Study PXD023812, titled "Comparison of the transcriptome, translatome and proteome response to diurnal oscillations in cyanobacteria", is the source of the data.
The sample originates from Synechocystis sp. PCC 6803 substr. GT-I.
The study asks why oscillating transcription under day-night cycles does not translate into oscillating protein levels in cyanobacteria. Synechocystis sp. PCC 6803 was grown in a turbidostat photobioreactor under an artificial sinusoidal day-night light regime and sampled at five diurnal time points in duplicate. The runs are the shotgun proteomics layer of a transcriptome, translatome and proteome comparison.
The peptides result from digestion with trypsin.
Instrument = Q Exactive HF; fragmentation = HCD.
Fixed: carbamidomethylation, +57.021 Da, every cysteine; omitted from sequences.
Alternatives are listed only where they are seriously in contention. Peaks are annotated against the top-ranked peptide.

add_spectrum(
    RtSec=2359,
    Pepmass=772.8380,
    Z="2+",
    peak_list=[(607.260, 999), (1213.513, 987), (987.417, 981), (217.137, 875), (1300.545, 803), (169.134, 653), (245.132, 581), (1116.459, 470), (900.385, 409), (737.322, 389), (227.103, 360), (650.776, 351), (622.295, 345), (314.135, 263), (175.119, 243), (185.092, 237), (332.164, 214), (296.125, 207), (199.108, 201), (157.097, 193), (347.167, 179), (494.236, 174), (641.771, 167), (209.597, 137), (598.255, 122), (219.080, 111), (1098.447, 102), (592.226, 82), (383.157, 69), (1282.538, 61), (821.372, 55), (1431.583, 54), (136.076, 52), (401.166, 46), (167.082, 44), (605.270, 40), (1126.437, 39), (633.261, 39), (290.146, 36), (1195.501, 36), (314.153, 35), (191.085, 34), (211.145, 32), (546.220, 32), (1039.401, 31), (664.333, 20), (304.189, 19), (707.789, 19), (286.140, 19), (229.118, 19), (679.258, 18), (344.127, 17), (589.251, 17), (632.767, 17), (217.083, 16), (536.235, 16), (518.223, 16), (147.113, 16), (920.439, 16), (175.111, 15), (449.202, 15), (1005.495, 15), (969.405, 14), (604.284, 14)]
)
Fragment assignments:
y_10++: 607.260
y_10+: 1213.513
y_8+: 987.417
a_2+: 217.137
y_11+: 1300.545
b_2+: 245.132
y_9+: 1116.459
y_7+: 900.385
y_6+: 737.322
int(PE): 227.103
y_11++: 650.776
y_5+: 622.295
int(SPE): 314.135
y_1+: 175.119
int(SP): 185.092
b_3+: 332.164
int(SPE-H2O): 296.125
int(PE-CO): 199.108
int(SP-CO): 157.097
y_3+: 347.167
y_4+: 494.236
y_11-H2O++: 641.771
y_10-H2O++: 598.255
int(MS): 219.080
y_9-H2O+: 1098.447
int(PESYD): 592.226
y_11-H2O+: 1282.538
y_12+: 1431.583
immonium Y: 136.076
int(SPES): 401.166
int(SP-H2O): 167.082
y_5-NH3+: 605.270
y_2+: 290.146
y_10-H2O+: 1195.501
b_3-H2O+: 314.153
int(MS-CO): 191.085
y_12-NH3++: 707.789
int(ES): 217.083
y_8-H2O+: 969.405
y_5-H2O+: 604.284
Possible sequences:
1. LMSPESYDQFGDR: almost certain, 99%
Chemical formula: C66H97N17O24S
Calculated monoisotopic mass: 1543.6613 Da
Share of listed intensity explained: 89%
Bond coverage: 12 of 12
Neutral mass: 1543.661 Da
Order not fixed by the main ion series: none